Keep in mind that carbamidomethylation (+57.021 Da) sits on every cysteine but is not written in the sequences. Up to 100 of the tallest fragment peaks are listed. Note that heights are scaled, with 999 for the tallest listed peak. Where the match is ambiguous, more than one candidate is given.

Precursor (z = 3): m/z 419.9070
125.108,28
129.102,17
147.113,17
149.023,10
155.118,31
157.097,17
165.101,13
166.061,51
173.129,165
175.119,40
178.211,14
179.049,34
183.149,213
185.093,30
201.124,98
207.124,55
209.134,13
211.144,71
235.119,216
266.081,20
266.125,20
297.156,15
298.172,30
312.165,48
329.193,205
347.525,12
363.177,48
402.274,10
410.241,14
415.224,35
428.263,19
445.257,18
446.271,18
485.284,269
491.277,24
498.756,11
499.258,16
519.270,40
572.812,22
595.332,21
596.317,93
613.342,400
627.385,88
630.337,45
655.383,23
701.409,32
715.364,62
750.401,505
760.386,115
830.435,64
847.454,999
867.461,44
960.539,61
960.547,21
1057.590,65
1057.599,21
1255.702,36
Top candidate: LSPLPHQGVPGR - 0.99
Molecular formula: C56H92N18O15
Calculated mass: 1256.6990 Da
Matched intensity: 82%
Backbone bonds with an ion: 10 of 11
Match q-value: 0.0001
Species: Trichoplusia ni
Residues whose order the peaks leave open: P10-G11
Marked peaks: 129.102 is GV-CO internal; 157.097 is GV internal; 165.101 is y3++; 173.129 is a2; 175.119 is y1; 183.149 is PL-CO internal; 185.093 is SP internal; 201.124 is b2; 207.124 is PH-CO internal; 211.144 is PL internal; 235.119 is PH internal; 266.125 is HQ internal; 312.165 is y3-NH3; 329.193 is y3; 363.177 is PHQ internal; 428.263 is y4; 445.257 is PLPH internal; 485.284 is y5; 519.270 is PHQGV internal; 572.812 is y11++; 596.317 is y6-NH3; 613.342 is y6; 630.337 is PLPHQG internal; 750.401 is y7; 830.435 is y8-NH3; 847.454 is y8; 960.539 is y9; 1057.590 is y10

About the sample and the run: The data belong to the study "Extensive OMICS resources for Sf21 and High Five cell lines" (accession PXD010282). The study's record names Spodoptera frugiperda and Trichoplusia ni. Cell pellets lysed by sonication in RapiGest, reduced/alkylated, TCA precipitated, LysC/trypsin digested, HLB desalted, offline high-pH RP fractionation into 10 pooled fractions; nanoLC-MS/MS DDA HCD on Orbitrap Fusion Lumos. The sample: strain: High Five; material: cells; extract: tryptic peptides, high pH reversed-phase prefractionated; method: MaxQuant Andromeda peak list, HCD FTMS. Cleaved with trypsin. Fragment peaks have been charge-reduced to 1+ wherever their charge could be determined.